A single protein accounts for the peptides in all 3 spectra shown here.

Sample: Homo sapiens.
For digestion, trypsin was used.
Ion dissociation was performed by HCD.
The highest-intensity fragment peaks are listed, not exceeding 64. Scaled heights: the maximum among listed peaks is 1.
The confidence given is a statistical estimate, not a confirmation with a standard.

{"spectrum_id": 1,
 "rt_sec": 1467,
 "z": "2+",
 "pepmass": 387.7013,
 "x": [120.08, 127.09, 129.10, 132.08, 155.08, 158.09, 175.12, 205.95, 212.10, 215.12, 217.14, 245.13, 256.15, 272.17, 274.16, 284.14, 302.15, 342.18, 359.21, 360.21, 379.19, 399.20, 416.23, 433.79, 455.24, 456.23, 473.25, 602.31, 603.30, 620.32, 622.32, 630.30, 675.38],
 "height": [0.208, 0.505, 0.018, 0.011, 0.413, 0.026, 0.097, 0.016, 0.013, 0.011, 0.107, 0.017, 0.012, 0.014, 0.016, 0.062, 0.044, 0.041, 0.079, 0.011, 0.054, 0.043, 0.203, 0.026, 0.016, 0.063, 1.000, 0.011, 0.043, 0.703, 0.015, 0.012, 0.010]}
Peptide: GPFGGPSR, 99%
Identified fragments: 120.08 -> Imm-F, 127.09 -> a2, 155.08 -> b2, 158.09 -> y1-NH3, 175.12 -> y1, 212.10 -> GGP internal, 217.14 -> PF-CO internal, 245.13 -> PF internal, 274.16 -> a3, 284.14 -> b3-H2O, 302.15 -> b3, 342.18 -> y3-NH3, 359.21 -> y3, 379.19 -> prec-NH3++, 399.20 -> y4-NH3, 416.23 -> y4, 455.24 -> y5-H2O, 456.23 -> y5-NH3, 473.25 -> y5, 602.31 -> y6-H2O, 603.30 -> y6-NH3, 620.32 -> y6

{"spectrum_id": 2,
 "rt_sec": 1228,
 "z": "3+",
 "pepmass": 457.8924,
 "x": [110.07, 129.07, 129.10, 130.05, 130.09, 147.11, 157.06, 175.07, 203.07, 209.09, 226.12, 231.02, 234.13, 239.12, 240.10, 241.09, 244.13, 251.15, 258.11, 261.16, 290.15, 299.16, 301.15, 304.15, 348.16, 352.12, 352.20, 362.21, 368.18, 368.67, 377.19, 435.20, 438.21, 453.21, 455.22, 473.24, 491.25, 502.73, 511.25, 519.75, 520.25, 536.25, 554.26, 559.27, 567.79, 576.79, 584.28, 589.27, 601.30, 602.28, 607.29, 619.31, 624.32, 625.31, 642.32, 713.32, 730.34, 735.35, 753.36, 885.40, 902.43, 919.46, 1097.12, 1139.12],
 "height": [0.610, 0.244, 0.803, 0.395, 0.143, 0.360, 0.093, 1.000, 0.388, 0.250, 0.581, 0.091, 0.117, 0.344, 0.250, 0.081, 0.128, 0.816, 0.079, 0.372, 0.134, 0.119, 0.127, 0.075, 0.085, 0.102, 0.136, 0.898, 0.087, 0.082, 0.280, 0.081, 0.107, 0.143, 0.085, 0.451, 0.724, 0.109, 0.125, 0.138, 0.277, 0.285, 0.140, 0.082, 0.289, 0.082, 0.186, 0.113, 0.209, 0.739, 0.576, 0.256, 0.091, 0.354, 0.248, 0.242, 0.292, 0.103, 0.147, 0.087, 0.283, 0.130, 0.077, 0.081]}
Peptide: DSLHTAQQETNK, 99%
Identified fragments: 110.07 -> Imm-H, 129.10 -> y1-H2O, 130.09 -> y1-NH3, 147.11 -> y1, 175.07 -> a2, 203.07 -> b2, 239.12 -> HT internal, 240.10 -> QE-H2O internal, 244.13 -> y2-NH3, 251.15 -> LH internal, 258.11 -> QE internal, 261.16 -> y2, 301.15 -> y5-H2O++, 304.15 -> b6-H2O++, 352.20 -> LHT internal, 362.21 -> y3, 368.18 -> b7-H2O++, 368.67 -> b7-NH3++, 377.19 -> b7++, 435.20 -> b4-H2O, 438.21 -> HTAQ internal, 453.21 -> b4, 473.24 -> y4-H2O, 491.25 -> y4, 519.75 -> y9-H2O++, 520.25 -> y9-NH3++, 536.25 -> b5-H2O, 554.26 -> b5, 576.79 -> y10-NH3++, 601.30 -> y5-H2O, 602.28 -> y5-NH3, 607.29 -> b6-H2O, 619.31 -> y5, 625.31 -> b6, 730.34 -> y6-NH3, 735.35 -> b7-H2O, 753.36 -> b7, 902.43 -> y8-NH3, 919.46 -> y8

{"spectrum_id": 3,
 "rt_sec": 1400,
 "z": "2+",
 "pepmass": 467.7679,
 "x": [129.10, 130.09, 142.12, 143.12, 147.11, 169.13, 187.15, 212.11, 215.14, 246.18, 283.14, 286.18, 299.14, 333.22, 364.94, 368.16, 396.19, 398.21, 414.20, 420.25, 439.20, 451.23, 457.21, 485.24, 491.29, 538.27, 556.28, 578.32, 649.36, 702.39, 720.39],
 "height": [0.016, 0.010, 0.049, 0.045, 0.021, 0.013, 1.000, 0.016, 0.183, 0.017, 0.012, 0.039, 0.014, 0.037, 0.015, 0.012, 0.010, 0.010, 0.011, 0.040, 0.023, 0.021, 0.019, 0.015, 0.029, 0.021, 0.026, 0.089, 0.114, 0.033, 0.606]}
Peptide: TIAASASSVK, 99%
Identified fragments: 129.10 -> y1-H2O, 130.09 -> y1-NH3, 147.11 -> y1, 187.15 -> a2, 215.14 -> b2, 246.18 -> y2, 286.18 -> b3, 333.22 -> y3, 420.25 -> y4, 491.29 -> y5, 578.32 -> y6, 649.36 -> y7, 702.39 -> y8-H2O, 720.39 -> y8

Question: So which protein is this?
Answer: t-SNARE domain-containing protein 1 (TSNARE1, Q96NA8).

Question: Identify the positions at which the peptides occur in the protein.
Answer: GPFGGPSR (16-23), DSLHTAQQETNK (296-307), TIAASASSVK (308-317).

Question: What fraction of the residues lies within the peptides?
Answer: The covered part amounts to 30 of 513 residues (6%).